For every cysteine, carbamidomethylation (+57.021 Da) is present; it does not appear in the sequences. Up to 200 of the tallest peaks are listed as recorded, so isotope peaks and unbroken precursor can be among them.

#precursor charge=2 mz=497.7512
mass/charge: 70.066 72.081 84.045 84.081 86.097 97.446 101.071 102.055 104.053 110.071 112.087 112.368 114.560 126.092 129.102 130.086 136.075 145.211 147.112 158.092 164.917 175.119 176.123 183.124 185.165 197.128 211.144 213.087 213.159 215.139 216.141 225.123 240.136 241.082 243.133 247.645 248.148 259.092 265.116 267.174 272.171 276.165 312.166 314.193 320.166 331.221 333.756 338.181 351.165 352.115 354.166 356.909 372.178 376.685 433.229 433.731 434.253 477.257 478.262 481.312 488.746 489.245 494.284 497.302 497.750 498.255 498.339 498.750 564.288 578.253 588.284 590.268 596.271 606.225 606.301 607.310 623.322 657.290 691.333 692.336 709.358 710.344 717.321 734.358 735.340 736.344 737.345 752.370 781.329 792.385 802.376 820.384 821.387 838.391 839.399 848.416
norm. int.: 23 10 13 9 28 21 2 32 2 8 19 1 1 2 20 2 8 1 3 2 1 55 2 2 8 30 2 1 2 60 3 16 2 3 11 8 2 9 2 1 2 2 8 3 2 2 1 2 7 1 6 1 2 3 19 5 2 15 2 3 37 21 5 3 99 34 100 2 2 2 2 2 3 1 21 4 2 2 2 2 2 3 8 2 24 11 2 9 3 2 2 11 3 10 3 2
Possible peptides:
#1 ELEEYRR: near certain
Monoisotopic mass: 993.4880 Da; Error: -0.1 ppm; Intensity explained: 65%; Bond coverage: 6 of 6; Source protein: Alpha-adducin (Add1, Q9QYC0); Location: 571-577; Order taken from the database: none
Peak annotations:
ion	m/z
imm E-H2O	84.045
imm L/I	86.097
a1+	102.055
imm R-NH3	112.087
imm Y	136.075
y1-NH3+	158.092
y1+	175.119
y1+ isotope	176.123
a2+	215.139
a2+ isotope	216.141
b2-H2O+	225.123
internal EE-H2O	241.082
b2+	243.133
internal EE	259.092
y4++	312.166
y2-NH3+	314.193
y2+	331.221
b3-H2O+	354.166
b3+	372.178
y5++	376.685
y6++	433.229
y6++ isotope	433.731
y3-NH3+	477.257
y3-NH3+ isotope	478.262
precursor-H2O++	488.746
precursor-H2O++ isotope	489.245
y3+	494.284
precursor++	497.750
precursor++ isotope	498.255
internal EEYR	578.253
y4-NH3+	606.301
y4-NH3+ isotope	607.310
y4+	623.322
y5-H2O+	734.358
y5-NH3+	735.340
y5-NH3+ isotope	736.344
y5-NH3+ 2nd isotope	737.345
y5+	752.370
a6+	792.385
b6-H2O+	802.376
b6+	820.384
b6+ isotope	821.387
y6-NH3+	848.416

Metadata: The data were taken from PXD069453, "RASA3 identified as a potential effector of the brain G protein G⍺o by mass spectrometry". The biological material was derived from Mus musculus. Recorded for this sample: material: whole brain lysate immunoprecipitate; treatment: anti-Gαo IP, GTPγS; dose: 100 µM nucleotide; extract: gel plug in-gel tryptic digest. Proteolytic enzyme: trypsin. Instrument = Q Exactive Plus; fragmentation = HCD.